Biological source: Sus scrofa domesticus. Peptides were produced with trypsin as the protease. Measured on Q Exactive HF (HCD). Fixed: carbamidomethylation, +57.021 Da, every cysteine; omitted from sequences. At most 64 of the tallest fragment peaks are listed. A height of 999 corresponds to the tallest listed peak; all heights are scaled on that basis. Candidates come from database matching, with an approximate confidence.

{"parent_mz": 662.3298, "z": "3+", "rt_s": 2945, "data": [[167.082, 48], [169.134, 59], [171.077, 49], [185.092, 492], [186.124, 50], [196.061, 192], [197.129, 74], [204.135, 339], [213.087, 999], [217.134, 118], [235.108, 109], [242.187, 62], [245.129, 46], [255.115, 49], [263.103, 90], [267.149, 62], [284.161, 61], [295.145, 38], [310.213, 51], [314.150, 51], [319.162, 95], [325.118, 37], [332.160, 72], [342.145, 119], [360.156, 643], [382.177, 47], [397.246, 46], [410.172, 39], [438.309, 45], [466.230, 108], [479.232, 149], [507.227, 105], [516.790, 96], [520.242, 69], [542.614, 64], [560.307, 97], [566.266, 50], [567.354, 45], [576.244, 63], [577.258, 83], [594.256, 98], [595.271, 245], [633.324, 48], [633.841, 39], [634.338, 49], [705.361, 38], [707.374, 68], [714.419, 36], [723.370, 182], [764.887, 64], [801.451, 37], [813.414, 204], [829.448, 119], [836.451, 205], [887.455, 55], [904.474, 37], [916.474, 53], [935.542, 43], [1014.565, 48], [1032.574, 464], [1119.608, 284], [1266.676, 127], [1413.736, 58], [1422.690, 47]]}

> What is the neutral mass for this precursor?
1983.968 Da, i.e. (m/z − 1.00728) × 3.

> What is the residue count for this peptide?
Residue count: 17.

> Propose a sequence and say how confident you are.
DPFPDFFSPVLKEFDGK
Probability correct: 99%
Alternatives: none found

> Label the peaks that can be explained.
y2 = 204.135 | y3 = 319.162 | y4 = 466.230 | y5 = 595.271 | y6 = 723.370 | y7 = 836.451 | y9 = 1032.574 | y9++ = 516.790 | y10 = 1119.608 | y10++ = 560.307 | y11 = 1266.676 | y11++ = 633.841 | y12 = 1413.736 | y12++ = 707.374 | y13++ = 764.887 | y14++ = 813.414 | y14+++ = 542.614 | b2 = 213.087 | b3 = 360.156 | y2-H2O = 186.124 | y5-H2O = 577.258 | y6-H2O = 705.361 | y9-H2O = 1014.565 | b3-H2O = 342.145 | a2 = 185.092 | a3 = 332.160 | internal PV-CO = 169.134 | internal PV = 197.129 | internal PF-CO = 217.134 | internal FS = 235.108 | internal LK = 242.187 | internal PF = 245.129 | internal DF = 263.103 | internal FF-CO = 267.149 | internal SPV = 284.161 | internal FF = 295.145 | internal PVL = 310.213 | internal FFS = 382.177 | internal SPVL = 397.246 | internal DFF = 410.172 | internal PVLK = 438.309 | internal FFSP = 479.232 | internal FPDF = 507.227 | internal KEFD = 520.242 | internal PVLKE = 567.354 | internal PDFFS = 594.256 | internal PVLKEF = 714.419 | y11++ 13C = 634.338